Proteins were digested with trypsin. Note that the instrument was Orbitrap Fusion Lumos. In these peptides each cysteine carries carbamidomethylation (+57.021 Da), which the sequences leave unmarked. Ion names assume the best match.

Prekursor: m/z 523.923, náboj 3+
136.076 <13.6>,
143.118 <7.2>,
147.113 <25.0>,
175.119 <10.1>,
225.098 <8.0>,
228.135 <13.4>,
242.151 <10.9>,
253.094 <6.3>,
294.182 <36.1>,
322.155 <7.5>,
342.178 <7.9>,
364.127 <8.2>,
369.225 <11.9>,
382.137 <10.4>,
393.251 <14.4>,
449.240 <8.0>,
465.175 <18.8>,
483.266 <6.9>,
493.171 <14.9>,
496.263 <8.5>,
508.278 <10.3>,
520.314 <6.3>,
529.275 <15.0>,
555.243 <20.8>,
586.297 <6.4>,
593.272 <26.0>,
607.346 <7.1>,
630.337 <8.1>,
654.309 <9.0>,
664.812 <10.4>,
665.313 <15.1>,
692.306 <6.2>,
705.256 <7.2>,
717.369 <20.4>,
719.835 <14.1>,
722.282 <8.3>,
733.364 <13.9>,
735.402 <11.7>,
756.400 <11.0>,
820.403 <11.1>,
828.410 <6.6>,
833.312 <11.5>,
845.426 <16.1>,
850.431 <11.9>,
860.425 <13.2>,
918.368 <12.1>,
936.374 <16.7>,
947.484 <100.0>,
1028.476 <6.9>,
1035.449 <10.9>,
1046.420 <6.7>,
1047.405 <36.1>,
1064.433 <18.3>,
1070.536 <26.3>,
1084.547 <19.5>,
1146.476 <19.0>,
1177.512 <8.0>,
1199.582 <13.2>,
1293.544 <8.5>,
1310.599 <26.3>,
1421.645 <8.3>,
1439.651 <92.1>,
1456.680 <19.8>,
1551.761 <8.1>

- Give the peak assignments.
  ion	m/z
y8	947.484
y12-NH3	1439.651
y2	294.182
y11-H2O	1310.599
y1	147.113
int. PDQVD	555.243
y12	1456.680
y9	1084.547
int. DHPD	465.175
y11²⁺ 13C	665.313
y3	393.251
y12-H2O²⁺	719.835
int. QV	228.135
y10	1199.582
y7	850.431
y6	735.402
b2	242.151
y11²⁺	664.812
int. EDH	382.137
y4	508.278
int. PDQVDV	654.309
int. EDH-H2O	364.127
b10	1177.512
int. DH-CO	225.098
y5	607.346
int. DH	253.094

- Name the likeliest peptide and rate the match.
  LQEDHPDQVDVFK (confidence 99%)

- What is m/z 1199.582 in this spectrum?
  Peak at m/z 1199.582, assigned y10: the last 10 residues (DHPDQVDVFK), charge 1+.

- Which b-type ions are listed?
  b2 and b10.